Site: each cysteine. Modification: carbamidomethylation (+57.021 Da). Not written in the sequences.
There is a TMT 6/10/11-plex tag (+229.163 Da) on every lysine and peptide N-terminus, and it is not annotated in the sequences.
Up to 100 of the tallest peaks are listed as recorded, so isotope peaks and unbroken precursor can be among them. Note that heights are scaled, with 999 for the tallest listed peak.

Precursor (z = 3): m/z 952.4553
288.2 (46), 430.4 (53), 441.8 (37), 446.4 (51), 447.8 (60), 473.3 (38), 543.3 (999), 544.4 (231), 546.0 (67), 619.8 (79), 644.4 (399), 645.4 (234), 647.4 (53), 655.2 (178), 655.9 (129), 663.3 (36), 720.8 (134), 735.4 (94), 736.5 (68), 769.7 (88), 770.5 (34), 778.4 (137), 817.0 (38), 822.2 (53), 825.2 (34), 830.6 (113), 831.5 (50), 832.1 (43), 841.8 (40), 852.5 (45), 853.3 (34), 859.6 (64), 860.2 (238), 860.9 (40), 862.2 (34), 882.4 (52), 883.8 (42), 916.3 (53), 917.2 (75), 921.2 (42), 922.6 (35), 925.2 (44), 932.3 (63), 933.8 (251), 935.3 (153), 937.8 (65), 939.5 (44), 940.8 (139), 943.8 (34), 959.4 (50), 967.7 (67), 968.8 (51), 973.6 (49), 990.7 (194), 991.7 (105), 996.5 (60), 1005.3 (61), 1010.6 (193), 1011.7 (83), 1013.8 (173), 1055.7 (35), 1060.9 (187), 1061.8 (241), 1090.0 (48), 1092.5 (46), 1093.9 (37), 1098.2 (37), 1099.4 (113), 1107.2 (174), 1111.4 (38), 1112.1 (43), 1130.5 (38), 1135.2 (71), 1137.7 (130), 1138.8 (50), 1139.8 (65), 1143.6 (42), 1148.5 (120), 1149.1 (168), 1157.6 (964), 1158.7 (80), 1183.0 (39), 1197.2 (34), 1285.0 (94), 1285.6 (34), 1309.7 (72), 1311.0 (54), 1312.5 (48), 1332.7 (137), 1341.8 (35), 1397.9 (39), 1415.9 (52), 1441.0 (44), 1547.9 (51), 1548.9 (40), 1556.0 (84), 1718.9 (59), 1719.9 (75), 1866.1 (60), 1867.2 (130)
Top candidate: VTGTFFQNNAMDYFCWTPGTIR
Confidence: firm
Modifications: only the fixed ones; Formula: C127[13C]4H188N31[15N]O36S2; Error: +1.1 ppm; Matched intensity: 45%; Bond coverage: 14 of 21; From protein: Uncharacterized protein (PAPYR_4674, A0ABQ8UJG4)
Interpreted peaks:
543.3  y5+
644.4  y6+
933.8  b14++
860.2  b13++
544.4  y5+ isotope
990.7  y8+
1010.6  b7+
1060.9  y17++
1013.8  b15++
778.4  b12++
720.8  b11++
1137.7  y9+
1148.5  b17-H2O++ or b17-NH3++
830.6  y7+
991.7  y8+ isotope
735.4  b5+
1285.0  b20++
1556.0  b12+
1011.7  b7+ isotope
1719.9  b13+ isotope
1309.7  b10+
1866.1  b14+
1718.9  b13+
430.4  b2+
882.4  b6+
446.4  y4+
1138.8  y9+ isotope
831.5  y7+ isotope
288.2  y2+

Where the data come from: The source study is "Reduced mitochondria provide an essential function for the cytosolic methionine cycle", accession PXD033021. organism=Paratrimastix pyriformis. The sample: material: cells; tmt channels: differential centrifugation subcellular fractions (LOPIT). The proteins were cleaved with trypsin. The instrument was Orbitrap Fusion, and the fragmentation method was CID. The fragment scans are low resolution (about ±0.5 m/z).